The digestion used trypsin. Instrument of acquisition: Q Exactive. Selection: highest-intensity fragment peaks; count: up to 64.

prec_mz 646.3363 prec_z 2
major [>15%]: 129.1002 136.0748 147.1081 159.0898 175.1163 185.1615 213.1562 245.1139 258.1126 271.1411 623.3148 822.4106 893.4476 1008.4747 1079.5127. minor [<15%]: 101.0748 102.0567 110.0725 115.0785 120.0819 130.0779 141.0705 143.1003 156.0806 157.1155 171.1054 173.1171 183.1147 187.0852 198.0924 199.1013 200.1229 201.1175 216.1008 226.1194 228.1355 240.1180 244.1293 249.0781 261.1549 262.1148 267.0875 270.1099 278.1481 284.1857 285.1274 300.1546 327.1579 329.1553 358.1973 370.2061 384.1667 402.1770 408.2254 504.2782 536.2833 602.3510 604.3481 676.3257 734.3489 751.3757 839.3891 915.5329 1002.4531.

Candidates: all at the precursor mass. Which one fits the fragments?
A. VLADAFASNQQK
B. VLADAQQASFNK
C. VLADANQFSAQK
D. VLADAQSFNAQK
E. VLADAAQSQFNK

E; VLADAAQSQFNK. Looking at matched b and y ions, we get 5 for A, 7 for B, 5 for C, 5 for D and 9 for E.

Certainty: 99%
Peak assignments:
mz,ion
261.1549,y2
408.2254,y3
536.2833,y4
623.3148,y5
751.3757,y6
822.4106,y7
893.4476,y8
1008.4747,y9
1079.5127,y10
244.1293,y2-17
734.3489,y6-17
271.1411,internal AAQ
300.1546,internal LAD
120.0819,immonium F